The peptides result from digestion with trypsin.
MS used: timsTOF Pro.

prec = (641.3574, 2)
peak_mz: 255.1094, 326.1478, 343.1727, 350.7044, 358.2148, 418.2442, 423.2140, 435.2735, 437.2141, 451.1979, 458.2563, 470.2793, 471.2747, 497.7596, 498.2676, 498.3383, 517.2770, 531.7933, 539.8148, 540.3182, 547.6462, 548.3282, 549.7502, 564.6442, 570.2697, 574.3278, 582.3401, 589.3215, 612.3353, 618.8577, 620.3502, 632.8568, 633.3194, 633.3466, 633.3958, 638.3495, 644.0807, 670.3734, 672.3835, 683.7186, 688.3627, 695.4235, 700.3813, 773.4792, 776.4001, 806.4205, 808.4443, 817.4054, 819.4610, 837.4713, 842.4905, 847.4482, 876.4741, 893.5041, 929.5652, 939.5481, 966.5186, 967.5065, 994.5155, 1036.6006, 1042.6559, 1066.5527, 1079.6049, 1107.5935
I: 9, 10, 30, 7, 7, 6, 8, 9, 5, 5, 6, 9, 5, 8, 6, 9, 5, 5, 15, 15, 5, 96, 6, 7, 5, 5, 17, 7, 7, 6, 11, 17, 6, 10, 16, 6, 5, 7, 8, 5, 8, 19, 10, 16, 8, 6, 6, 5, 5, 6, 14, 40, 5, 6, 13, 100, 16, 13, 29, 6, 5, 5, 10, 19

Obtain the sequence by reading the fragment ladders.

At charge 2+, a precursor m/z of 641.3574 gives a neutral mass of 1280.700 Da.

Reading from the C-terminal end, the y series starts at water plus a proton (19.018):
y? 435.2735: +416.2557 = a gap, not read here
y? 582.3401: +147.0666 = F
y? 695.4235: +113.0834 = L/I
y? 842.4905: +147.0670 = F
y? 939.5481: +97.0576 = P
MH+ - last y ion: 342.16 = a gap, not read here

b ladder, starting at 1.007 for a proton, read from the N-terminus:
b? 343.1727: +342.1654 = tentatively R + W, order unknown
b? 700.3813: +357.2086 = a gap, not read here
b? 847.4482: +147.0669 = F
b? 994.5155: +147.0673 = F
b? 1107.5935: +113.0780 = L/I
Difference between MH+ less water and the last b ion: 156.10 = R

Combined: [gap 342.1654]PFLFFLR. These steps give only the mass of each gap. Each L may be isoleucine.

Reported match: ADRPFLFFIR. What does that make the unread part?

ADR weighs 342.165, for the gap of 342.1654.
The whole peptide comes to 1280.703 Da, against 1280.700 measured.

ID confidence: very high
Peak identities: 435.27 [y3], 582.34 [y4], 695.42 [y5], 842.49 [y6], 939.55 [y7], 470.28 [y7^2], 548.33 [y8^2], 343.17 [b3], 700.38 [b6], 847.45 [b7], 994.52 [b8], 497.76 [b8^2], 1107.59 [b9], 418.24 [y3-17], 539.81 [y8-17^2], 326.15 [b3-17], 570.27 [b5-17], 672.38 [a6], 966.52 [a8], 1079.60 [a9], 358.21 [internal PFL], 540.32 [y8-17^2 isotope]